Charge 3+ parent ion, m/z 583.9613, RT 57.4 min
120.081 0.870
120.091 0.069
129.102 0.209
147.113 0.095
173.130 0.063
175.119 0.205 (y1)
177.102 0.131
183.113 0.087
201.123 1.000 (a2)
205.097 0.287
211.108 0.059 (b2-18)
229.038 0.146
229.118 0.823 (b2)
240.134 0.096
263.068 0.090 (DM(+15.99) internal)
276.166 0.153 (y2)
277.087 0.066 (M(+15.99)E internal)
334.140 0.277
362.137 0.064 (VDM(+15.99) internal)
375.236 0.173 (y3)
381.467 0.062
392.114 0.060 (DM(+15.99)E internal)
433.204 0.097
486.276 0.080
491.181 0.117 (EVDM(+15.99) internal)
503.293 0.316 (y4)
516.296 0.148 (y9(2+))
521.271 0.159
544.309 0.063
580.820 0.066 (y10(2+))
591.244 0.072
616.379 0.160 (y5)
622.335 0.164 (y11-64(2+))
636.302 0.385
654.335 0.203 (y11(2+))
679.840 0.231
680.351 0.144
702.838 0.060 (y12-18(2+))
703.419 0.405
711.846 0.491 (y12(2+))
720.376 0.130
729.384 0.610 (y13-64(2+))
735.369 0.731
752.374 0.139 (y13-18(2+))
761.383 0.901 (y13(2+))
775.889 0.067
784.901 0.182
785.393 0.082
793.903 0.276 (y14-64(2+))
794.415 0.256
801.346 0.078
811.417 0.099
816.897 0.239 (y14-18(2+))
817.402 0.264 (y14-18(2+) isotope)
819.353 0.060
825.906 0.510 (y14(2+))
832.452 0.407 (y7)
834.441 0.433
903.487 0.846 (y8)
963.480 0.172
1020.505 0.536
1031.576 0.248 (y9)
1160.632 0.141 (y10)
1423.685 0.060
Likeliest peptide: VEVDM(+15.99)EKAESLQVTR
How sure: 0.99
Also possible: none close
PTMs: oxidation on M5
Chemical formula: C72H124N20O28S
Monoisotopic mass: 1748.8615 Da
Backbone bonds with an ion: 13 of 14
Neutral mass: 1748.862 Da
Order not shown by the fragments: E9-S10

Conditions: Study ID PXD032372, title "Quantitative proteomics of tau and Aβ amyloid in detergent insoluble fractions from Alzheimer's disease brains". organism=Homo sapiens. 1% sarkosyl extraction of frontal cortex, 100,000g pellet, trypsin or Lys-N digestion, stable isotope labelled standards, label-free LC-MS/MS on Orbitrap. Recorded for this sample: material: frontal cortex; clinical group: Alzheimer's disease. Proteolysis was carried out with trypsin. The mass spectrometer used was Orbitrap Eclipse, with HCD as the fragmentation method.